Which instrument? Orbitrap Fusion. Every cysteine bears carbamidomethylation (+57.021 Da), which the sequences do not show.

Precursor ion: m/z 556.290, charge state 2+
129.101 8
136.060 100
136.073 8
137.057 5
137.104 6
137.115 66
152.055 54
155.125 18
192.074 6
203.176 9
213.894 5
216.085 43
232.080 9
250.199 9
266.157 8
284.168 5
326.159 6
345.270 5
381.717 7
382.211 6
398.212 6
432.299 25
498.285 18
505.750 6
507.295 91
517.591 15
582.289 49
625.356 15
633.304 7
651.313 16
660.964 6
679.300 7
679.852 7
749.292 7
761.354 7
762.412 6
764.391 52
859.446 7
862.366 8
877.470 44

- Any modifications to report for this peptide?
  Yes - a heavy SILAC label on K1, phosphorylation on S4 and a heavy SILAC label on K9.

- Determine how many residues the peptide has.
  Its length is 9 residues.

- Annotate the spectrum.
  155.125 y1, 284.168 y2, 398.212 y3, 582.289 y5, 749.292 y6, 862.366 y7, 250.199 b2, 137.115 y1-H2O, 266.157 y2-H2O, 651.313 y6-H3PO4, 326.159 y6-H3PO4^2, 764.391 y7-H3PO4, 877.470 y8-H3PO4, 345.270 b3-H2O, 432.299 b4-H3PO4, 859.446 b8-H3PO4, 507.295 p-H3PO4^2

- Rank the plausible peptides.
  K(+8)LLS(ph)PSNEK(+8) (99%)